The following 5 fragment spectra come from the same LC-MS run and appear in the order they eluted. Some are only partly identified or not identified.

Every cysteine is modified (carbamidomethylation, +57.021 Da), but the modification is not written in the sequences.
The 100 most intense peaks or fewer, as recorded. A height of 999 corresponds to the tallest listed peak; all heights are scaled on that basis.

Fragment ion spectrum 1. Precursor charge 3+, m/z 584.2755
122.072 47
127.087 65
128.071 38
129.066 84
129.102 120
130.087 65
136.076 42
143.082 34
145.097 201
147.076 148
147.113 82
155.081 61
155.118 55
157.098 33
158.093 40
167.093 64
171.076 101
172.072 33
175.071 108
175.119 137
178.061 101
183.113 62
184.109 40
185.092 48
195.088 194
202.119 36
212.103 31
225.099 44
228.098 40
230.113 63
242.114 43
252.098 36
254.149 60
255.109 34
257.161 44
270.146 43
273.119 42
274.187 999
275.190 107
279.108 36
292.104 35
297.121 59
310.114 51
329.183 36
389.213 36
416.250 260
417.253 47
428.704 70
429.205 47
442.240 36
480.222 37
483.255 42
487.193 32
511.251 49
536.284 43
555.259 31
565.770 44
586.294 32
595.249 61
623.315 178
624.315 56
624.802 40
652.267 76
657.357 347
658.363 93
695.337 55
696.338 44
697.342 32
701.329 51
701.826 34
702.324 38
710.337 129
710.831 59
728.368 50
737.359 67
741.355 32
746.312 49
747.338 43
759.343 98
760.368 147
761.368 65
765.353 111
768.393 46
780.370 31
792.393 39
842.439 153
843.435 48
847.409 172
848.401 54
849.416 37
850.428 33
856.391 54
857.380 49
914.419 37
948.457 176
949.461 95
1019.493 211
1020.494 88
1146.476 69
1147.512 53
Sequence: SSR(+0.98)GNTQATSHSFDVR
Certainty: favoured, 70%
Could also be: SSRGN(+0.98)TQATSHSFDVR, outside chance, 25%
Source protein: Protein odr-4 homolog (ODR4, Q5SWX8); Taxon: Homo sapiens; Precursor neutral mass: 1749.805 Da
Explained peaks, taking the likeliest candidate:
- 175.119: y1
- 274.187: y2
- 389.213: y3
- 536.284: y4
- 623.315: y5
- 760.368: y6
- 847.409: y7
- 948.457: y8
- 1019.493: y9
- 624.802: y11²⁺
- 710.337: y13²⁺
- 175.071: b2
- 158.093: y1-NH3
- 257.161: y2-NH3
- 565.770: y10-NH3²⁺
- 701.329: y13-H2O²⁺
- 780.370: y14-NH3²⁺
- 147.076: a2
- 255.109: GNT-H2O internal
- 273.119: GNT internal
- 487.193: HSFD internal
- 275.190: y2 13C
- 624.315: y5 13C
- 701.826: y13-H2O²⁺ 13C
- 702.324: y13-H2O²⁺ 13C2
- 761.368: y6 13C
- 949.461: y8 13C
- 1020.494: y9 13C

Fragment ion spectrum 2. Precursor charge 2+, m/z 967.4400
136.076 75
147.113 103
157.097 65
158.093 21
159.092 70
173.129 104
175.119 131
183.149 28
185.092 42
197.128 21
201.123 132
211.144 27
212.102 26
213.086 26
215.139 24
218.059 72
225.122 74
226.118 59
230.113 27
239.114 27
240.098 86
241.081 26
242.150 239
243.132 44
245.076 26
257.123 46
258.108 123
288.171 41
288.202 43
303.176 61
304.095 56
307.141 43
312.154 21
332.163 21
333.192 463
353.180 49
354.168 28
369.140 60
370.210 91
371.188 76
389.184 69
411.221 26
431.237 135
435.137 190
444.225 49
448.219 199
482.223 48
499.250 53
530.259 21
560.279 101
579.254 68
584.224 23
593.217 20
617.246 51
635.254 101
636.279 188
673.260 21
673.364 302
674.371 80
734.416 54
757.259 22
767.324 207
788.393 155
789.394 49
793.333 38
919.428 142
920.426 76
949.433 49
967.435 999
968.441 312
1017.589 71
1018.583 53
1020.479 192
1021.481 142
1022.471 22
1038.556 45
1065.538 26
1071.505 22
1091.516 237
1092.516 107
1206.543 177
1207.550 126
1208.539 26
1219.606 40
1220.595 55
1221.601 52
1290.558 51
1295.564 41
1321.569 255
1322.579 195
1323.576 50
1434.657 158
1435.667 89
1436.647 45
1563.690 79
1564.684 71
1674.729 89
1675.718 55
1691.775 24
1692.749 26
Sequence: LQQELDDATMDLEQQR via the M+1 peak
Certainty: uncertain, 50%
Could also be: LQQ(+0.98)ELDDATMDLEQQR, uncertain, 40%
Source protein: Myosin-14 (MYH14, Q7Z406); Taxon: Homo sapiens; Precursor neutral mass: 1932.865 Da (M+1 peak)
Explained peaks, taking the likeliest candidate:
- 175.119: y1
- 303.176: y2
- 431.237: y3
- 560.279: y4
- 673.364: y5
- 788.393: y6
- 919.428: y7
- 1020.479: y8
- 1091.516: y9
- 1206.543: y10
- 1321.569: y11
- 1434.657: y12
- 1563.690: y13
- 242.150: b2
- 370.210: b3
- 499.250: b4
- 158.093: y1-NH3
- 1674.729: y14-NH3
- 225.122: b2-NH3
- 353.180: b3-NH3
- 482.223: b4-NH3
- 674.371: y5 13C
- 789.394: y6 13C
- 920.426: y7 13C
- 1021.481: y8 13C
- 1092.516: y9 13C
- 1207.550: y10 13C
- 1322.579: y11 13C
- 1323.576: y11 13C2
- 1435.667: y12 13C
- 1564.684: y13 13C
- 1675.718: y14-NH3 13C

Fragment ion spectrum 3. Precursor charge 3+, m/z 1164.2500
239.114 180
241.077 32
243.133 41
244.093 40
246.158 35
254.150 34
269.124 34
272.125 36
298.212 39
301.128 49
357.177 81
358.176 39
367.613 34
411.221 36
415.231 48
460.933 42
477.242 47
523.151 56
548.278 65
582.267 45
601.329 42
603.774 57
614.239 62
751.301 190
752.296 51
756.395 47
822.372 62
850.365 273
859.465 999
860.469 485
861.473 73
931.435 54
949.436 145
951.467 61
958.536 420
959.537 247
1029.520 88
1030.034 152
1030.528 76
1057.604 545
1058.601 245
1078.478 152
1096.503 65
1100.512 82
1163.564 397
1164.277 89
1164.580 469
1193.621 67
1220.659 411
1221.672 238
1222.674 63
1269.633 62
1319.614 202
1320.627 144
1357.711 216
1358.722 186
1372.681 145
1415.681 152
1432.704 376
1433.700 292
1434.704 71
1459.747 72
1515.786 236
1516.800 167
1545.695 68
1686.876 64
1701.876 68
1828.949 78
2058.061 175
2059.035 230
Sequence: HTTCNHVVEQLLPTSAWGTHYVVPTLASQSR via the M+1 peak
Certainty: probable, 90%
PTMs: only the fixed ones; Source protein: IgGFc-binding protein (FCGBP, Q9Y6R7); Taxon: Homo sapiens; Precursor neutral mass: 3489.728 Da (M+1 peak); Residues whose order the peaks leave open: H1-T2, T3-N5, P13-A16, G18-T19, P24-L26, S28-R31
Explained peaks:
- 477.242: y4
- 548.278: y5
- 859.465: y8
- 958.536: y9
- 1057.604: y10
- 1220.659: y11
- 1357.711: y12
- 1515.786: y14
- 1701.876: y15
- 2058.061: y19
- 1029.520: y19²⁺
- 239.114: b2
- 614.239: b5
- 751.301: b6
- 850.365: b7
- 949.436: b8
- 1078.478: b9
- 603.774: b10²⁺
- 1319.614: b11
- 1432.704: b12
- 931.435: b8-H2O
- 1415.681: b12-NH3
- 822.372: a7
- 301.128: HY internal
- 357.177: VEQ internal
- 860.469: y8 13C
- 861.473: y8 13C2
- 959.537: y9 13C
- 1058.601: y10 13C
- 1221.672: y11 13C
- 1222.674: y11 13C2
- 1320.627: b11 13C
- 1358.722: y12 13C
- 1433.700: b12 13C
- 1434.704: b12 13C2
- 1516.800: y14 13C

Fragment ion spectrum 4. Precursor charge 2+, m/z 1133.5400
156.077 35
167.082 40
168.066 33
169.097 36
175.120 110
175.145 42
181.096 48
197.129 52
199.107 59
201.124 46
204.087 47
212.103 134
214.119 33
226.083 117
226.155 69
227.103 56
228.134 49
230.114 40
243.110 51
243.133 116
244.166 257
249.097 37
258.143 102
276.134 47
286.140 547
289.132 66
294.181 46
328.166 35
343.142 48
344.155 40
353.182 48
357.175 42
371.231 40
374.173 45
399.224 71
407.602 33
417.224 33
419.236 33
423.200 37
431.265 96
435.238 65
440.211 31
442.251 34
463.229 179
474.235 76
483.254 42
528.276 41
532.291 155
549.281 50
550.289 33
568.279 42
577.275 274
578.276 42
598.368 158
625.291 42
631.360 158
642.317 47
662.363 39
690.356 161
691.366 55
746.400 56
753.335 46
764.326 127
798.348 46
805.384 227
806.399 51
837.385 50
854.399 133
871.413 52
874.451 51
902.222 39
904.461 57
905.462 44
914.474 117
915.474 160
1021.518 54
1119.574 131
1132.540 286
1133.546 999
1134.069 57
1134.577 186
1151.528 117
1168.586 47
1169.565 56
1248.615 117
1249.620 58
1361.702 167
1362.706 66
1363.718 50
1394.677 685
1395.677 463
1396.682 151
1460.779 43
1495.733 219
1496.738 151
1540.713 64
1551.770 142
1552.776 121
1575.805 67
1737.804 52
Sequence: DGLLENQTPEFFQDVCKPK via the M+1 peak
Certainty: favoured, 65%
Could also be: DGLLENQ(+0.98)TPEFFQDVCKPK, outside chance, 20%; none of these, outside chance, 15%
Source protein: Fatty acid synthase (FASN, P49327); Taxon: Homo sapiens; Precursor neutral mass: 2265.065 Da (M+1 peak)
Explained peaks, taking the likeliest candidate:
- 244.166: y2
- 532.291: y4
- 631.360: y5
- 746.400: y6
- 874.451: y7
- 1021.518: y8
- 1168.586: y9
- 1394.677: y11
- 1495.733: y12
- 1737.804: y14
- 286.140: b3
- 399.224: b4
- 528.276: b5
- 642.317: b6
- 871.413: b8
- 226.155: y2-H2O
- 625.291: b6-NH3
- 753.335: b7-NH3
- 854.399: b8-NH3
- 258.143: a3
- 371.231: a4
- 344.155: NQT internal
- 357.175: LEN internal
- 374.173: PEF internal
- 764.326: PEFFQD internal
- 1395.677: y11 13C
- 1396.682: y11 13C2
- 1496.738: y12 13C

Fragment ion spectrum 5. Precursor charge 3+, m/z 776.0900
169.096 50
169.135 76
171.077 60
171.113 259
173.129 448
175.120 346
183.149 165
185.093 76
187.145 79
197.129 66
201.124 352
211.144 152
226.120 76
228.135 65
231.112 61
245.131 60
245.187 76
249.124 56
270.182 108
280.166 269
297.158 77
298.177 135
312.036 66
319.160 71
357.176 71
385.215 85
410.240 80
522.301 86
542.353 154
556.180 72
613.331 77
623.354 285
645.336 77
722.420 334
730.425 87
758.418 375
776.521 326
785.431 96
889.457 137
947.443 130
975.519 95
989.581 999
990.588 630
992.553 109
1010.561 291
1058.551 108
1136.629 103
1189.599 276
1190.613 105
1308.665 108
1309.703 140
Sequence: LRDPYIMVSNFPGIVTSFIR via the M+1 peak
Certainty: probable, 90%
PTMs: none; Source protein: Sugar transporter SWEET1 (SLC50A1, Q9BRV3); Taxon: Homo sapiens; Precursor neutral mass: 2325.248 Da (M+1 peak); Residues whose order the peaks leave open: L1-D3, P4-Y5, V8-N10, P12-I14, S17-I19
Explained peaks:
- 175.120: y1
- 522.301: y4
- 623.354: y5
- 722.420: y6
- 989.581: y9
- 1136.629: y10
- 385.215: b3
- 645.336: b5
- 758.418: b6
- 889.457: b7
- 1189.599: b10
- 1058.551: b9-NH3
- 730.425: a6
- 171.113: GI internal
- 173.129: VT-CO internal
- 201.124: VT internal
- 245.131: IM internal
- 270.182: GIV internal
- 990.588: y9 13C

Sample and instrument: Origin (species): Homo sapiens. The sample was digested using trypsin. Precursors were fragmented using HCD.